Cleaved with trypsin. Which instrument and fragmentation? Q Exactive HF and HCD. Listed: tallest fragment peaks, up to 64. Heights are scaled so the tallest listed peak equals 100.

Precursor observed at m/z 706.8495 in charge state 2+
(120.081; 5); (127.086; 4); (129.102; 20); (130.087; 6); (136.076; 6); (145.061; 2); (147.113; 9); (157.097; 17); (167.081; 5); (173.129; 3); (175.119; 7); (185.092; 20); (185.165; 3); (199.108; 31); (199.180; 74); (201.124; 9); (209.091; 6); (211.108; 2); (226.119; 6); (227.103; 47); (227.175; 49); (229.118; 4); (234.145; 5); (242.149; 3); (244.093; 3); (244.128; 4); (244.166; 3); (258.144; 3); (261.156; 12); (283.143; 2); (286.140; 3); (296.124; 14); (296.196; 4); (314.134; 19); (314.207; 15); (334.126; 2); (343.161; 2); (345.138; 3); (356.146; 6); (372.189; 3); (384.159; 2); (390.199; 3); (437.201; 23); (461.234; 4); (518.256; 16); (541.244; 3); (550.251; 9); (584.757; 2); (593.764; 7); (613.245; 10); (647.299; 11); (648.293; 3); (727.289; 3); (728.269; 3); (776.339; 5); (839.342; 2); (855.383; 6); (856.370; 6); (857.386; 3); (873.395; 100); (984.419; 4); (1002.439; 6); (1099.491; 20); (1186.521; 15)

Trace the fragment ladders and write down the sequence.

Neutral mass 1411.684 Da (precursor m/z 706.8495, 2+).

The y series goes from the C-terminus, and its starting value is water plus a proton (19.018):
y1 147.113: +128.095 = K
y2 261.156: +114.043 = N
y3 390.199: +129.043 = E
y4 461.234: +71.035 = A
y5 518.256: +57.022 = G
y6 647.299: +129.043 = E
y7 776.339: +129.040 = E
y8 873.395: +97.056 = P
y9 1002.439: +129.044 = E
y10 1099.491: +97.052 = P
y11 1186.521: +87.030 = S
Whole peptide (MH+) minus the last y ion: 226.17 = tentatively L/I + L/I

b series read N-terminus first; origin at a proton (1.007):
b2 227.175: +226.168 = tentatively L/I + L/I
b3 314.207: +87.032 = S

Together the steps give <226.168>SPEPEEGAENK, with each open stretch written as its mass.

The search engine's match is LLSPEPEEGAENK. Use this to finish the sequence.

LL weighs 226.168, for the gap of 226.168.
The whole peptide comes to 1411.683 Da, against 1411.684 measured.

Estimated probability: 0.99
Peak labels: 129.10 = y(1)-H2O+ | 130.09 = y(1)-NH3+ | 147.11 = y(1)+ | 157.10 = int SP-CO | 167.08 = int SP-H2O | 173.13 = int LS-CO | 185.09 = int SP | 199.11 = int PE-CO | 199.18 = a(2)+ | 201.12 = int LS | 209.09 = int PE-H2O | 227.10 = int PE | 227.18 = b(2)+ | 244.09 = int EN | 244.13 = y(2)-NH3+ | 261.16 = y(2)+ | 296.12 = int SPE-H2O | 296.20 = b(3)-H2O+ | 314.13 = int SPE | 314.21 = b(3)+ | 356.15 = int EPE | 372.19 = y(3)-H2O+ | 390.20 = y(3)+ | 437.20 = y(8)++ | 461.23 = y(4)+ | 518.26 = y(5)+ | 541.24 = y(10)-H2O++ | 550.25 = y(10)++ | 584.76 = y(11)-H2O++ | 593.76 = y(11)++ | 613.25 = int PEEGAE | 647.30 = y(6)+ | 776.34 = y(7)+ | 855.38 = y(8)-H2O+ | 856.37 = y(8)-NH3+ | 873.40 = y(8)+ | 984.42 = y(9)-H2O+ | 1002.44 = y(9)+ | 1099.49 = y(10)+ | 1186.52 = y(11)+